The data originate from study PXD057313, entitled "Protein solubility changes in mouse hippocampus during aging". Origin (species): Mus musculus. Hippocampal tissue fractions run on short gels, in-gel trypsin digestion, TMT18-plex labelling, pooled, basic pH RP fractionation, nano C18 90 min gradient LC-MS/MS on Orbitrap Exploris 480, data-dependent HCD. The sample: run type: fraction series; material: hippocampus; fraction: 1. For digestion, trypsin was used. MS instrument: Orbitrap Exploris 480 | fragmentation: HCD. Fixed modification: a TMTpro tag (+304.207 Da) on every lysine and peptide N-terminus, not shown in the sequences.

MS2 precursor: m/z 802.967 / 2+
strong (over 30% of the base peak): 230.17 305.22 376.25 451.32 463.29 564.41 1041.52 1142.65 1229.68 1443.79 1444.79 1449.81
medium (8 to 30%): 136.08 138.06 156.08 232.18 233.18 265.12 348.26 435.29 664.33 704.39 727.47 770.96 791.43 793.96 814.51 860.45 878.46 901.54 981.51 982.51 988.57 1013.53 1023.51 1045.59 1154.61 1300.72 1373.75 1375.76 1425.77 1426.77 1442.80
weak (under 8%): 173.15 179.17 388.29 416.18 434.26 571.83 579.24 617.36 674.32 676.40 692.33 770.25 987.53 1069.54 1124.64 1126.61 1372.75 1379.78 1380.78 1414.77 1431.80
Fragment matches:
m/z 451.32: y1 +K
m/z 564.41: y2 +L
m/z 727.47: y3 +Y
m/z 814.51: y4 +S
m/z 901.54: y5 +S
m/z 988.57: y6 +S
m/z 1045.59: y7 +G
m/z 1142.65: y8 +P
m/z 571.83: y8^2
m/z 1229.68: y9 +S
m/z 376.25: b1 +A
m/z 463.29: b2 +S
m/z 617.36: b4 +PG
m/z 704.39: b5 +S
m/z 791.43: b6 +S
m/z 878.46: b7 +S
m/z 1041.52: b8 +Y
m/z 1154.61: b9 +L
m/z 1124.64: y8-H2O
m/z 860.45: b7-H2O
m/z 1023.51: b8-H2O
m/z 348.26: a1
m/z 435.29: a2
m/z 676.40: a5
m/z 1013.53: a8
m/z 1126.61: a9
m/z 793.96: p-H2O^2
m/z 416.18: internal PGSSS
m/z 579.24: internal PGSSSY
m/z 136.08: immonium Y
m/z 305.22: whole tag
First choice: ASPGSSSYLK
Est. probability: 99%
Chemical formula: C59[13C]14H119N13[15N]4O22
Monoisotopic mass: 1603.9067 Da
Share of listed intensity explained: 61%
Bond coverage: 9 of 9
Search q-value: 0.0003
Protein: Bridge-like lipid transfer protein family member 1 (Bltp1, A2AAE1)
Organism: Mus musculus
Observed mass: 1603.919 Da